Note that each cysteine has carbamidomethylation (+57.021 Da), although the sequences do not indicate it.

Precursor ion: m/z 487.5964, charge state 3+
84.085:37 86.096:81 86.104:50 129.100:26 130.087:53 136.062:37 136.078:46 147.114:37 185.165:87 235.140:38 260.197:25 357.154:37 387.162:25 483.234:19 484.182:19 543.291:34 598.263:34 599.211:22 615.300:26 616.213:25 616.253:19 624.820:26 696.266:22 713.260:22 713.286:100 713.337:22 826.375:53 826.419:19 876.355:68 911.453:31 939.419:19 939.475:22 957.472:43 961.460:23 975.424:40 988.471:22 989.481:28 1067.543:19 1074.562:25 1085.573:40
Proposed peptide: IVYPNDRDDLLK (90%)
Modifications: none
Chemical formula: C65H105N17O21
Calculated monoisotopic mass: 1459.7671 Da
Matched intensity: 44%
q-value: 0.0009
Residues the ladder does not order: I1-V2, P4-L10
Labelled peaks:
imm(L/I) 86.096
y1-NH3 130.087
imm(Y) 136.078
y1 147.114
a2 185.165
y2 260.197
int DRD 387.162
int PNDR 483.234
y9++ 543.291
int PNDRD 598.263
y10++ 624.820
int PNDRDD 713.286
y9-H2O 1067.543
y9 1085.573

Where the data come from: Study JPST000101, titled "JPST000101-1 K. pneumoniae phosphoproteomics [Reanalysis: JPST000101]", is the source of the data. Derived from Klebsiella pneumoniae. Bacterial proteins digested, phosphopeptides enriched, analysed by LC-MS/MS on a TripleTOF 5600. Digestion was done with trypsin. Instrument used: TripleTOF 5600.